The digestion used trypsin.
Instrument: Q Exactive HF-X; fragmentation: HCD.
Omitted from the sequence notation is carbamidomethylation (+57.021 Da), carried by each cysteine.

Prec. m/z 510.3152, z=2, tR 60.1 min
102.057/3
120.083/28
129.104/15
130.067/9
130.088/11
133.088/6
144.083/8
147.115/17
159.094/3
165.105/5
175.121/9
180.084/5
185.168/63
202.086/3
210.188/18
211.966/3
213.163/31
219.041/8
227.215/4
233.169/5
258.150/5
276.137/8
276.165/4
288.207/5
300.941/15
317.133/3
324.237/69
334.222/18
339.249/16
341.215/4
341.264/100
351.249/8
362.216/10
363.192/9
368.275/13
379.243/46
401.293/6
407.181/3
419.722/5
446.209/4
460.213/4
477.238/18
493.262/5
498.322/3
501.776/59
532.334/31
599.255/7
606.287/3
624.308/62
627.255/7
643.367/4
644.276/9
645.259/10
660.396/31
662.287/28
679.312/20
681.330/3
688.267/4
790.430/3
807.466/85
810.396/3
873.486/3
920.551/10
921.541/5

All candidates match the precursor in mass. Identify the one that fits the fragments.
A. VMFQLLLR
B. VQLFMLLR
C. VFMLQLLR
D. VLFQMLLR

Select D (VLFQMLLR).

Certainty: 0.99
Identified fragments:
mz,ion
120.083,Imm-F
175.121,y1
185.168,a2
213.163,b2
288.207,y2
401.293,y3
407.181,int(FQM)
532.334,y4
643.367,y5-NH3
660.396,y5
807.466,y6
920.551,y7